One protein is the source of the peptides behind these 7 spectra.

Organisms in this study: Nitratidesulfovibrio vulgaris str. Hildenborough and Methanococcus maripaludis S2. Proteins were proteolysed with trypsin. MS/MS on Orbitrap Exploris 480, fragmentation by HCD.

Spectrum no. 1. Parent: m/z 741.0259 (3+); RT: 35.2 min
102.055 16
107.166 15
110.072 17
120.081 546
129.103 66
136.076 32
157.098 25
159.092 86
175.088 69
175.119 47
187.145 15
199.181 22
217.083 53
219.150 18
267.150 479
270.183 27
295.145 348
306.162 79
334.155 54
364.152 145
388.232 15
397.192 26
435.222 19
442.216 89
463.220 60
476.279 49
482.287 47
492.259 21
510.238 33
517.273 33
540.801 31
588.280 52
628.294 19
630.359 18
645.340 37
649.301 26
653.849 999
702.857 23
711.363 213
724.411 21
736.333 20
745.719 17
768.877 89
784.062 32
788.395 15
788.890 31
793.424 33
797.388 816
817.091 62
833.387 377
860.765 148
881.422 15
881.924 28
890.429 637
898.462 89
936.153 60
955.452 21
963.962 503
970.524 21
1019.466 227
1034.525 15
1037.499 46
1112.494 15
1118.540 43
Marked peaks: 175.119 is y1; 482.287 is y4; 724.411 is y6; 476.279 is y8++; 540.801 is y9++; 653.849 is y11++; 711.363 is y12++; 768.877 is y13++; 797.388 is y14++; 890.429 is y15++; 963.962 is y16++; 1037.499 is y17++; 295.145 is b2; 442.216 is b3; 628.294 is b4; 645.340 is y11-NH3++; 702.857 is y12-NH3++; 881.422 is y15-H2O++; 955.452 is y16-NH3++; 267.150 is a2; 334.155 is int(FW); 102.055 is immonium E; 110.072 is immonium H; 120.081 is immonium F; 159.092 is immonium W; 881.924 is y15-H2O++ 13C
Best candidate: FFFWGDDPEEARLEHIGR (almost certain)
Likely interfering peptide: TDFVWPEDVSMR/2 at m/z 741.34, with 217.083 is b2; 306.162 is y2; 364.152 is b3; 463.220 is b4; 492.259 is y4; 649.301 is b5; 736.333 is y6; 833.387 is y7; 1019.466 is y8; 1118.540 is y9

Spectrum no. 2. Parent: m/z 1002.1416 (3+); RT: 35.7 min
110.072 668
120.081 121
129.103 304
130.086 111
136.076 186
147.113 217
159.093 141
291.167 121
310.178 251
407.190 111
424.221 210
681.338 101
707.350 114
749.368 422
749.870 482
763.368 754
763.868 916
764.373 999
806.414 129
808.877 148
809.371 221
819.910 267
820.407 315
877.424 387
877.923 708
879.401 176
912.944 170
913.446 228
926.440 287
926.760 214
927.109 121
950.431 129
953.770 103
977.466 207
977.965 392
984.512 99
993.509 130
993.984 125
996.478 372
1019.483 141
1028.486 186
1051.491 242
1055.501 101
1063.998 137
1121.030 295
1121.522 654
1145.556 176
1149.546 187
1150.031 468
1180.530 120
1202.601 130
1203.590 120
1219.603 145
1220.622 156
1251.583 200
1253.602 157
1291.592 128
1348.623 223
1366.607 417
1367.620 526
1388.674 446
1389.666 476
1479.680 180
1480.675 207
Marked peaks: 147.113 is y1; 310.178 is y2; 424.221 is y3; 707.350 is y5; 764.373 is y6; 879.401 is y7; 950.431 is y8; 1051.491 is y9; 1180.530 is y10; 1251.583 is y11; 1366.607 is y12; 1479.680 is y13; 808.877 is y14++; 1145.556 is b9; 1202.601 is b10; 1388.674 is b11; 763.368 is b12++; 819.910 is b13++; 877.424 is b14++; 912.944 is b15++; 977.466 is b16++; 1121.030 is b19++; 1149.546 is b20++; 129.103 is y1-H2O; 130.086 is y1-NH3; 407.190 is y3-NH3; 1019.483 is b17-NH3++; 996.478 is parent-NH3+++; 110.072 is immonium H; 120.081 is immonium F; 136.076 is immonium Y; 159.093 is immonium W; 763.868 is b12++ 13C; 820.407 is b13++ 13C; 877.923 is b14++ 13C; 913.446 is b15++ 13C; 977.965 is b16++ 13C; 1121.522 is b19++ 13C; 1367.620 is y12 13C; 1389.666 is b11 13C; 1480.675 is y13 13C
Best candidate: IDENIFRQEGWHIDAETADGPWNYK (almost certain)

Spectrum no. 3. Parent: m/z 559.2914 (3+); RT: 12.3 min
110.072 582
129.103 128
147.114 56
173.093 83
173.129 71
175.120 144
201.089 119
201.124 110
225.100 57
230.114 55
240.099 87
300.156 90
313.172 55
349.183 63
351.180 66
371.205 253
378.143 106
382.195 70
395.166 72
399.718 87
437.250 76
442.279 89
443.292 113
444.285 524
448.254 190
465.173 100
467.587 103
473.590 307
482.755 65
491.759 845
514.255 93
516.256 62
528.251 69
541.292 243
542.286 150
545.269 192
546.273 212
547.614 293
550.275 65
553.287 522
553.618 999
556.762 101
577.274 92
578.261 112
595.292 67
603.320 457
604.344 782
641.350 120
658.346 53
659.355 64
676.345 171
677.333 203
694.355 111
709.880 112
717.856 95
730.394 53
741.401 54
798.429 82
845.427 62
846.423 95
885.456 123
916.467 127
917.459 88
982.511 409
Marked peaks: 175.120 is y1; 349.183 is y3; 448.254 is y4; 604.344 is y6; 741.401 is y7; 371.205 is y7++; 798.429 is y8; 399.718 is y8++; 885.456 is y9; 982.511 is y10; 491.759 is y10++; 541.292 is y11++; 641.350 is y13++; 709.880 is y14++; 473.590 is y14+++; 395.166 is b3; 595.292 is b5; 694.355 is b6; 482.755 is y10-H2O++; 240.099 is b2-H2O; 378.143 is b3-NH3; 465.173 is b4-NH3; 577.274 is b5-H2O; 578.261 is b5-NH3; 676.345 is b6-H2O; 677.333 is b6-NH3; 917.459 is b9-H2O; 528.251 is b10-NH3++; 556.762 is b11-NH3++; 230.114 is a2; 553.287 is parent-H2O+++; 553.618 is parent-NH3+++; 173.129 is int(SL-CO); 201.124 is int(SL); 225.100 is int(HS); 351.180 is int(GHGV); 437.250 is int(HSLV); 110.072 is immonium H
Best candidate: QEHSLVPSGHGVVSSR (almost certain)

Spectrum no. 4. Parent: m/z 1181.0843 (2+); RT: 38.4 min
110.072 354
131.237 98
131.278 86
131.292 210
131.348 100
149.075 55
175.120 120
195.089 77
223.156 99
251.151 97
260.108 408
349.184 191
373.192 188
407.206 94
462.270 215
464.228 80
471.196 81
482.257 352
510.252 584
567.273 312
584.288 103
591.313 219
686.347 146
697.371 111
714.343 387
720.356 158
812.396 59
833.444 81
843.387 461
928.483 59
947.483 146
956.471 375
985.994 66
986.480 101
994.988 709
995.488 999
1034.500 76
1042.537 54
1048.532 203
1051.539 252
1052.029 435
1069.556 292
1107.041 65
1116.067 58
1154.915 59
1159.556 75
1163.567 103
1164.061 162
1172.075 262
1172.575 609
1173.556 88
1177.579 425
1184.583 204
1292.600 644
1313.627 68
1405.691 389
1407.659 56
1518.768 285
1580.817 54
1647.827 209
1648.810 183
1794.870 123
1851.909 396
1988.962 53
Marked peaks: 175.120 is y1; 349.184 is y3; 462.270 is y4; 591.313 is y5; 720.356 is y6; 833.444 is y7; 947.483 is y8; 1048.532 is y9; 1177.579 is y10; 1292.600 is y11; 1405.691 is y12; 1518.768 is y13; 1647.827 is y14; 1794.870 is y15; 1851.909 is y16; 1988.962 is y17; 994.988 is y17++; 260.108 is b2; 373.192 is b3; 510.252 is b4; 567.273 is b5; 714.343 is b6; 843.387 is b7; 956.471 is b8; 1069.556 is b9; 1184.583 is b10; 1313.627 is b11; 1159.556 is y10-H2O; 986.480 is y17-NH3++; 1107.041 is y19-NH3++; 812.396 is b14-H2O++; 482.257 is a4; 686.347 is a6; 1172.075 is parent-H2O++; 1172.575 is parent-NH3++; 195.089 is int(HG); 223.156 is int(LH-CO); 251.151 is int(LH); 110.072 is immonium H; 995.488 is y17++ 13C
Best candidate: MQLHGFELIDETNLEELSSR (almost certain)

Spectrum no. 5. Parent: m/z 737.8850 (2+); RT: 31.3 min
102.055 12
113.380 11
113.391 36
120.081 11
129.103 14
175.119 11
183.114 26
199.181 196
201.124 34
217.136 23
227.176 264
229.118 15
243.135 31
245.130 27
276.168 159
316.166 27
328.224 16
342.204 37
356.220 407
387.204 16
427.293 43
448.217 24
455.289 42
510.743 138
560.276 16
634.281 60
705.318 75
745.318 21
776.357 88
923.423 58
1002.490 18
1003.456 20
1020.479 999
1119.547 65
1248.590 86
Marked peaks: 175.119 is y1; 276.168 is y2; 448.217 is y4; 634.281 is y6; 705.318 is y7; 776.357 is y8; 923.423 is y9; 1020.479 is y10; 510.743 is y10++; 1119.547 is y11; 560.276 is y11++; 1248.590 is y12; 227.176 is b2; 356.220 is b3; 455.289 is b4; 1003.456 is y10-NH3; 199.181 is a2; 328.224 is a3; 427.293 is a4; 201.124 is int(EV-CO); 217.136 is int(PF-CO); 229.118 is int(EV); 243.135 is int(LE); 245.130 is int(PF); 316.166 is int(PFA); 342.204 is int(LEV); 387.204 is int(PFAA); 102.055 is immonium E; 120.081 is immonium F
Best candidate: LLEVPFAAGEGDTR (almost certain)

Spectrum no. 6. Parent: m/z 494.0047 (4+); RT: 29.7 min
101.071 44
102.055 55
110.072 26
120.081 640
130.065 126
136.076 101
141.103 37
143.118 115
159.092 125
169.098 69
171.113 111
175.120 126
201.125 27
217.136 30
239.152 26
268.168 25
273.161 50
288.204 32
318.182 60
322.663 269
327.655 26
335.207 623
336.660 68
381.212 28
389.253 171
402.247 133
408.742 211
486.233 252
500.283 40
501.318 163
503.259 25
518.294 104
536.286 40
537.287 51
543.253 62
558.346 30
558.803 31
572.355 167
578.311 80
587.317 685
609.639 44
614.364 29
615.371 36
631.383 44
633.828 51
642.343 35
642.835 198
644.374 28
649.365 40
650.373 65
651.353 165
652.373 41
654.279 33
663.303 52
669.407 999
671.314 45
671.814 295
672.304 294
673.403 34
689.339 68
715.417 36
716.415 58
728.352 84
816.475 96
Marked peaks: 175.120 is y1; 288.204 is y2; 389.253 is y3; 518.294 is y4; 631.383 is y5; 558.803 is y9++; 587.317 is y10++; 651.353 is y11++; 486.233 is b4; 336.660 is b5++; 671.814 is b11++; 728.352 is b12++; 500.283 is y4-H2O; 578.311 is y10-H2O++; 642.343 is y11-H2O++; 642.835 is y11-NH3++; 239.152 is b2-NH3; 327.655 is b5-H2O++; 663.303 is b11-NH3++; 101.071 is immonium Q; 102.055 is immonium E; 159.092 is immonium W
Best candidate: VRDDWQGVRDDLETLR (almost certain)
Likely interfering peptide: GLFPAVGAVR/2 at m/z 493.80, with 171.113 is b2; 318.182 is b3; 402.247 is y4; 501.318 is y5; 572.355 is y6; 669.407 is y7; 816.475 is y8

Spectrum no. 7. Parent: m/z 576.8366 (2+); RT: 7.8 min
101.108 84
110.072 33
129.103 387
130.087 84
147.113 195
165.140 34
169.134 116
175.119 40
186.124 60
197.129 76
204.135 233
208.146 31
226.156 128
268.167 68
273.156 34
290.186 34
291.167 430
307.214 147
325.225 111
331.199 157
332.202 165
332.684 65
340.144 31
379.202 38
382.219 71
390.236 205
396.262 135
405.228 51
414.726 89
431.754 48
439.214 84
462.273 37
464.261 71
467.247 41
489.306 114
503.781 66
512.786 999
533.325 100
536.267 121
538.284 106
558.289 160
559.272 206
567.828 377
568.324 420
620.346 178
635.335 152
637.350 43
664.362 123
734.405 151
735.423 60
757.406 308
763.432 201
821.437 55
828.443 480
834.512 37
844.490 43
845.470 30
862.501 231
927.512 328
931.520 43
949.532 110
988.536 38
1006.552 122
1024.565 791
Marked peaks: 147.113 is y1; 204.135 is y2; 291.167 is y3; 390.236 is y4; 489.306 is y5; 620.346 is y6; 757.406 is y7; 379.202 is y7++; 828.443 is y8; 414.726 is y8++; 927.512 is y9; 464.261 is y9++; 1024.565 is y10; 512.786 is y10++; 226.156 is b2; 325.225 is b3; 396.262 is b4; 533.325 is b5; 664.362 is b6; 332.684 is b6++; 763.432 is b7; 382.219 is b7++; 862.501 is b8; 431.754 is b8++; 949.532 is b9; 1006.552 is b10; 503.781 is b10++; 129.103 is y1-H2O; 130.087 is y1-NH3; 186.124 is y2-H2O; 273.156 is y3-H2O; 208.146 is b2-H2O; 307.214 is b3-H2O; 844.490 is b8-H2O; 845.470 is b8-NH3; 931.520 is b9-H2O; 988.536 is b10-H2O; 101.108 is a1; 567.828 is parent-H2O++; 568.324 is parent-NH3++; 169.134 is int(PV-CO); 197.129 is int(PV); 268.167 is int(PVA); 340.144 is int(AHM); 405.228 is int(PVAH); 439.214 is int(VAHM); 467.247 is int(HMVV); 536.267 is int(PVAHM); 635.335 is int(PVAHMV); 110.072 is immonium H
Best candidate: KPVAHMVVSGK (almost certain)

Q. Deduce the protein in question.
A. Peptidase, M16 family (DVU_0941, Q72DI8, Nitratidesulfovibrio vulgaris).

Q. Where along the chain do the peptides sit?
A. MQLHGFELIDETNLEELSSR (1-20), IDENIFRQEGWHIDAETADGPWNYK (129-153), FFFWGDDPEEARLEHIGR (219-236), LLEVPFAAGEGDTR (261-274), KPVAHMVVSGK (612-622), QEHSLVPSGHGVVSSR (661-676), VRDDWQGVRDDLETLR (707-722).

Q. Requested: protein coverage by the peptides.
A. 120 of the 964 residues, or 12%.